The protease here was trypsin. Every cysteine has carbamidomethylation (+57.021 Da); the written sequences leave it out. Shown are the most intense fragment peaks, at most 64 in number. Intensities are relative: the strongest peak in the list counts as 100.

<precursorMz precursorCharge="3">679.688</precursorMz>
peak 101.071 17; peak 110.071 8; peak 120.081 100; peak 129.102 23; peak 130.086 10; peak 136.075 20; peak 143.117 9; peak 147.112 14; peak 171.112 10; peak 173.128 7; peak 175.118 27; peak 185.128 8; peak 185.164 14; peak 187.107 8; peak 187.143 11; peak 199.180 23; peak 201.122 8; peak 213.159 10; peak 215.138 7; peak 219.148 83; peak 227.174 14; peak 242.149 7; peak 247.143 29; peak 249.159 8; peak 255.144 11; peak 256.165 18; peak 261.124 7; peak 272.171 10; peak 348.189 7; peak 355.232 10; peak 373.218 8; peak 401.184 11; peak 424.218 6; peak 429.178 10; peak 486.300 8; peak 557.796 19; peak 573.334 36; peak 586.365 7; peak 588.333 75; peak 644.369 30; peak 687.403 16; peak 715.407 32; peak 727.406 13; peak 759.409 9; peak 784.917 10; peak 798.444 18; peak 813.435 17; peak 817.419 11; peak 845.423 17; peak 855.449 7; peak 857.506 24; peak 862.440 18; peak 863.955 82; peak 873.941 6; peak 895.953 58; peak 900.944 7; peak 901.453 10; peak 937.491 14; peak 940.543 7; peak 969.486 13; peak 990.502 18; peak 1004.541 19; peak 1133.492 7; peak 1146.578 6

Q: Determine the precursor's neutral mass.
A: (m/z − 1.00728) × 3 = 2036.042 Da.

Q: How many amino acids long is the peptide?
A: Number of residues: 19.

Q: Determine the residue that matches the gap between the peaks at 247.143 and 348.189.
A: The difference is 101.046, which corresponds to threonine (T), residue mass 101.048.

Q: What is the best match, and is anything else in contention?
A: VFTGN[+0.9840]RPTTSIM[+15.9949]AASLTPR (prob. 0.90)

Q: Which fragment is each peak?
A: 120.08: F immonium, 173.13: internal-SI-CO, 175.12: y1, 187.14: internal-LT-CO, 201.12: internal-SI, 215.14: internal-LT, 219.15: a2, 247.14: b2, 255.14: y2-NH3, 261.12: internal-IM[+15.9949], 272.17: y2, 348.19: b3, 373.22: y3, 486.30: y4, 573.33: y5, 644.37: y6, 715.41: y7, 727.41: y14-CH4SO++, 759.41: y14++, 798.44: y8-CH4SO, 813.44: y16-CH4SO++, 845.42: y16++, 862.44: y8, 863.96: y17-CH4SO++, 895.95: y17++, 937.49: y18-CH4SO++, 969.49: y18++, 1146.58: y11-NH3

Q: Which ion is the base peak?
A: That peak, m/z 120.081, is F immonium: the immonium ion of phenylalanine.

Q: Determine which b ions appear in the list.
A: b2 and b3.

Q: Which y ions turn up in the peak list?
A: y1, y2, y3, y4, y5, y6, y7, y8, y14, y16, y17 and y18.